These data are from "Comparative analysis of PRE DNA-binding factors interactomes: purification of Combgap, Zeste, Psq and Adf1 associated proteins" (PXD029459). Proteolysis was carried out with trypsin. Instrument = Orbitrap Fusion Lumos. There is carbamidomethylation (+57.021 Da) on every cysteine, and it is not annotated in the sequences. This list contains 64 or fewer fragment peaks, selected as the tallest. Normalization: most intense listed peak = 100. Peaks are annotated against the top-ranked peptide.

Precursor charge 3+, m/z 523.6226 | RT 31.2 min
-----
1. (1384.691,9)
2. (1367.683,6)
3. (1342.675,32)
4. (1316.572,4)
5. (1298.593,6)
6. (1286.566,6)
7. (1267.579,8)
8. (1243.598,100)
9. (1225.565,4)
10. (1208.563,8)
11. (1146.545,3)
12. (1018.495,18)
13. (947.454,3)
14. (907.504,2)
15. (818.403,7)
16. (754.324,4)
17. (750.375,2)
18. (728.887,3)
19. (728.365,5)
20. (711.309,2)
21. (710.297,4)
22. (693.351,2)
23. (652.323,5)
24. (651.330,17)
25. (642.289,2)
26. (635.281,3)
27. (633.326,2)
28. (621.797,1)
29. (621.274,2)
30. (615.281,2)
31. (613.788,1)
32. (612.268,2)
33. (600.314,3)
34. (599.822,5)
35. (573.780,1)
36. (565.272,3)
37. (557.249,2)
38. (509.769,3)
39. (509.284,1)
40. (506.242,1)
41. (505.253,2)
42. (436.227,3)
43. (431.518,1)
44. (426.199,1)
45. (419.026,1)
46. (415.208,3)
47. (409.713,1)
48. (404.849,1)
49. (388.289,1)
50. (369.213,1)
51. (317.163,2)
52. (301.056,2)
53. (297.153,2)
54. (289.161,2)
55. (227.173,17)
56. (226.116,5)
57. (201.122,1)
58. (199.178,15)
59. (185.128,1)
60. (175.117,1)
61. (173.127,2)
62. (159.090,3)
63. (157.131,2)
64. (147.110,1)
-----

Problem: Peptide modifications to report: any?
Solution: Negative.

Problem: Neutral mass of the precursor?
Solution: Neutral mass = 3 × (m/z − 1.00728) = 1567.846 Da.

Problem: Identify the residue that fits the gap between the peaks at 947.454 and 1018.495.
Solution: Delta = 71.041; match: alanine (A) (residue mass 71.037).

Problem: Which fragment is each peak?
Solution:
| m/z | ion |
|---|---|
| 147.110 | y1 +K |
| 388.289 | y3 +LK |
| 818.403 | y7 |
| 409.713 | y7++ |
| 947.454 | y8 +E |
| 1018.495 | y9 +A |
| 1146.545 | y10 +Q |
| 573.780 | y10++ |
| 1243.598 | y11 +P |
| 415.208 | y11+++ |
| 1342.675 | y12 +V |
| 227.173 | b2 +LL |
| 565.272 | y10-NH3++ |
| 613.788 | y11-NH3++ |
| 199.178 | a2 |
| 226.116 | int PQ |
| 297.153 | int PQA |

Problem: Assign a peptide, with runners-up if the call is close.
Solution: LLVPQAEGEDELKK
P(correct): 99%
Runners-up: none found